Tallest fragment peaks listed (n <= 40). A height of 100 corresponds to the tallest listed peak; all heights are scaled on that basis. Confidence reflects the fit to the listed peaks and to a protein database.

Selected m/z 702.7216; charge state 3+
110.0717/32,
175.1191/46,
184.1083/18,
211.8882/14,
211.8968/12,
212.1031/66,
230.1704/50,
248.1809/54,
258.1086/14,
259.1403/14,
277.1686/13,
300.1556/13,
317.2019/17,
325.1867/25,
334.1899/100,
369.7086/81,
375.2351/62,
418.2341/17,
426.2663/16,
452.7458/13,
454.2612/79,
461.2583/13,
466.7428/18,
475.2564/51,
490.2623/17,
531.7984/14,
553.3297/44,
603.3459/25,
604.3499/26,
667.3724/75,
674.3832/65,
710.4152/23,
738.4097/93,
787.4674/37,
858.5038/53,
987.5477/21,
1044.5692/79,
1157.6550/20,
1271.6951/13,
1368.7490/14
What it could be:
#1 (tmt)-SHVNAPNLGEAIAIDVTR (confidence 99%)
Modifications: a TMT 6/10/11-plex tag on the N-terminus | Chemical formula: C88[13C]4H153N26[15N]O29 | Explained intensity: 91% | Backbone bonds with an ion: 16 of 17 | Protein: SAM-dependent methyltransferase (Synpcc7942_2435, Q31KF4) | Species: Synechococcus elongatus | Neutral mass: 2105.143 Da
Matched peaks:
immonium H 110.07
y1 175.12
int(PN-CO) 184.11
int(PN) 212.10
whole tag 230.17
int(GEA) 258.11
y2-NH3 259.14
b3 2+ 277.17
int(LGE) 300.16
b1 317.20
b4-H2O 2+ 325.19
b4 2+ 334.19
b5 2+ 369.71
y3 375.24
b6 2+ 418.23
a2 426.27
b2 454.26
b7-NH3 2+ 466.74
b7 2+ 475.26
y4 490.26
b8 2+ 531.80
b3 553.33
y5 603.35
b4 667.37
y6 674.38
a5 710.42
b5 738.41
y7 787.47
y8 858.50
y9 987.55
y10 1044.57
y11 1157.66
y12 1271.70
y13 1368.75

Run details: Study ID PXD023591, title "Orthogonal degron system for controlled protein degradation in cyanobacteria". The sample was prepared from Synechococcus elongatus PCC 7942 = FACHB-805. Experimental condition: strain: PCC 7942; method: TMT labelling, nanoLC-MS/MS Q Exactive HF-X, HCD DDA; mixed conditions: uninduced, 2 h induced, 4 h induced degron system (3 replicates each). Proteolysis was carried out with trypsin.